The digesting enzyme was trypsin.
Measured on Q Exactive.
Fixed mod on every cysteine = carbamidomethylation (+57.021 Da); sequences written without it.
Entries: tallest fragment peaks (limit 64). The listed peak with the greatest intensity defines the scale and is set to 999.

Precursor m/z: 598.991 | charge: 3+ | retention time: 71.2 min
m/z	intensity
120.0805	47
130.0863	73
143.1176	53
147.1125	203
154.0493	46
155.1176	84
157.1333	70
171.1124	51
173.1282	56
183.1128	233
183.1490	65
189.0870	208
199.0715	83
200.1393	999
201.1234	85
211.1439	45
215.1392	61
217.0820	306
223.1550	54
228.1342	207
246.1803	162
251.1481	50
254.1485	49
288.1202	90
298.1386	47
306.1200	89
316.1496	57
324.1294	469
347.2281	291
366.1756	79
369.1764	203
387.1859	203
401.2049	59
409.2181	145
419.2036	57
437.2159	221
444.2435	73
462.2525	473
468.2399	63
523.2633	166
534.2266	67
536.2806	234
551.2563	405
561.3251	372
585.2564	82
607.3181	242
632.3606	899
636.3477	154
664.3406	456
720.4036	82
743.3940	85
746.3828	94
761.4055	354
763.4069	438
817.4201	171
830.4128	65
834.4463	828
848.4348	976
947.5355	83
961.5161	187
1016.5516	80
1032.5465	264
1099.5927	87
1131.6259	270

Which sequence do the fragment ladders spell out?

Neutral precursor mass: 1793.951 Da, from m/z 598.991 at charge 3+.

We read the y series from the C-terminus, starting from water plus a proton (19.018):
y1 147.1125: +128.0947 = K
y2 246.1803: +99.0678 = V
y3 347.2281: +101.0478 = T
y4 462.2525: +115.0244 = D
y5 561.3251: +99.0726 = V
y6 632.3606: +71.0355 = A
y7 761.4055: +129.0449 = E
y8 848.4348: +87.0293 = S
y9 961.5161: +113.0813 = L/I
y10 1032.5465: +71.0304 = A
y11 1131.6259: +99.0794 = V
Taking the last y ion from MH+ leaves 663.33 = a gap of unknown composition

Stepping through the b ions from the N-terminus, beginning from a proton (1.007):
b2 228.1342: +227.1269 = a gap that could be A + R, or L/I + N, or Q + V
b ion 551.2563: +323.1221 = a gap that could be H + W
b ion 664.3406: +113.0843 = L/I
b ion 763.4069: +99.0663 = V
b ion 834.4463: +71.0394 = A
b ion 947.5355: +113.0892 = L/I

Putting the steps together: (227.1269 Da)(323.1221 Da)LVALSEAVDTVK. This is not a full sequence. Leu and Ile weigh the same, so both are written L.

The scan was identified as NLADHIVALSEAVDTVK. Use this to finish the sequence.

227.1269: NL, 227.127 by calculation
323.1221: ADH, 323.123 by calculation
The peptide's calculated mass is 1793.952 Da.

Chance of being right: 99%
Ion assignments:
m/z 147.1125: y_1
m/z 246.1803: y_2
m/z 347.2281: y_3
m/z 462.2525: y_4
m/z 561.3251: y_5
m/z 632.3606: y_6
m/z 761.4055: y_7
m/z 848.4348: y_8
m/z 961.5161: y_9
m/z 1032.5465: y_10
m/z 1131.6259: y_11
m/z 228.1342: b_2
m/z 551.2563: b_5
m/z 664.3406: b_6
m/z 763.4069: b_7
m/z 834.4463: b_8
m/z 947.5355: b_9
m/z 130.0863: y_1-NH3
m/z 444.2435: y_4-H2O
m/z 743.3940: y_7-H2O
m/z 534.2266: b_5-NH3
m/z 746.3828: b_7-NH3
m/z 817.4201: b_8-NH3
m/z 409.2181: b_8-NH3^2
m/z 1016.5516: b_10-H2O
m/z 200.1393: a_2
m/z 523.2633: a_5
m/z 636.3477: a_6
m/z 143.1176: internal VA-CO
m/z 171.1124: internal VA
m/z 173.1282: internal LS-CO
m/z 183.1128: internal LS-H2O
m/z 189.0870: internal SE-CO
m/z 199.0715: internal SE-H2O
m/z 201.1234: internal LS
m/z 217.0820: internal SE
m/z 223.1550: internal HI-CO
m/z 251.1481: internal HI
m/z 288.1202: internal SEA
m/z 298.1386: internal VDT-H2O
m/z 316.1496: internal VDT
m/z 324.1294: internal ADH
m/z 366.1756: internal DHI
m/z 387.1859: internal SEAV
m/z 401.2049: internal ALSE
m/z 437.2159: internal LADH